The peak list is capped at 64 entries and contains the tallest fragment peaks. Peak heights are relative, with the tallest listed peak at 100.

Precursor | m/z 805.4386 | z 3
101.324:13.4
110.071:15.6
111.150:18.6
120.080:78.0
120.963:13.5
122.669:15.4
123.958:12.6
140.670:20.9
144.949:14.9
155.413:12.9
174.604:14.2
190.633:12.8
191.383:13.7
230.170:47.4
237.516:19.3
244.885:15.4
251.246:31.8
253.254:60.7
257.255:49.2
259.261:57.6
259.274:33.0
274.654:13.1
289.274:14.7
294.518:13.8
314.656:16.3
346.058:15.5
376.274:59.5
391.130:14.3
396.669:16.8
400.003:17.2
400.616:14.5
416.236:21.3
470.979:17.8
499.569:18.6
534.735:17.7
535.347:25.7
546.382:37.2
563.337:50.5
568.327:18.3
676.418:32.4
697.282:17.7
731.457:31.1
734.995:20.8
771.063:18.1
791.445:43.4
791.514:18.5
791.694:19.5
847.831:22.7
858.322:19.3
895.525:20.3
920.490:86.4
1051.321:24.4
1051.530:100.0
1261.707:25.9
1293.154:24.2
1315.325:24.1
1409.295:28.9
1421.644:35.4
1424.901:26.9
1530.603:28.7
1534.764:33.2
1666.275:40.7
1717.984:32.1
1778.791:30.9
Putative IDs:
  [TMT6plex]-YGIIDEMFTGDVINAGIK[TMT6plex] (90%)
PTMs: a TMT 6/10/11-plex tag on the N-terminus and a TMT 6/10/11-plex tag on K18; Calculated monoisotopic mass: 2413.2969 Da; Matched intensity: 33%; Cleavages seen: 8 of 17; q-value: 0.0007; Protein's organism: Mytilus galloprovincialis; Order not fixed by the main ion series: Y1-I3, F8-I13, N14-A15, G16-I17
Fragment ions: b7 = 1051.53, b6 = 920.49, immonium F = 120.08, y1 = 376.27, b3 = 563.34, tag ion = 230.17, b5 = 791.45, y3 = 546.38, b4 = 676.42, y5 = 731.46, a3 = 535.35

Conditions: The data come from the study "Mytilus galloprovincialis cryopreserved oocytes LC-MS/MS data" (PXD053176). The sample was obtained from Mytilus galloprovincialis. Recorded for this sample: material: oocytes; multiplexed conditions: seawater control, DMSO 1.5 M, ethylene glycol 1.5 M, each cryoprotectant with flash freezing or monitored slow freezing; fraction: 5. Enzymatic digestion was performed using trypsin. The spectra were recorded on LTQ Orbitrap Elite.